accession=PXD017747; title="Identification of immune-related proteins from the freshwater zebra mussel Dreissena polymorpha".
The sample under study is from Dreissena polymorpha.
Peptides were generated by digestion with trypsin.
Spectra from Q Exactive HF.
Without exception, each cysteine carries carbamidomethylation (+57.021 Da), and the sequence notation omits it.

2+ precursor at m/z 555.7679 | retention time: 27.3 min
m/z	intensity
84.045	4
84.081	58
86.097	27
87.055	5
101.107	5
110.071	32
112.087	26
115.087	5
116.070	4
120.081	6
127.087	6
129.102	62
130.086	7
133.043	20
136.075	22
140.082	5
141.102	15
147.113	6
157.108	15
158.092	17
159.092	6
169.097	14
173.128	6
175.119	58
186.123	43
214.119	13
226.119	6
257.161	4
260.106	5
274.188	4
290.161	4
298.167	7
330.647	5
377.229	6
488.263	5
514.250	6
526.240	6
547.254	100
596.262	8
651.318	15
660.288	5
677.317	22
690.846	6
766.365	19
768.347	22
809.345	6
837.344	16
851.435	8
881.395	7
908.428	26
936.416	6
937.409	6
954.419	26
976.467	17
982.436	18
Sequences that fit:
* RWNGYCVR [near certain]
Modifications: only the fixed ones
Chemical formula: C48H71N17O12S
Intensity explained: 44%
Bond coverage: 6 of 7
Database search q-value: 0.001
Neutral mass: 1109.521 Da
Peaks accounted for:
N immonium: 87.055
R-NH3 immonium: 112.087
C(cam) immonium: 133.043
Y immonium: 136.075
y_1-H2O: 157.108
y_1-NH3: 158.092
W immonium: 159.092
y_1: 175.119
y_2-NH3: 257.161
y_2: 274.188
b_5-NH3(2+): 330.647
b_4: 514.250
precursor-NH3(2+): 547.254
b_5-NH3: 660.288
b_5: 677.317
y_6: 768.347
b_6: 837.344
b_7: 936.416
y_7: 954.419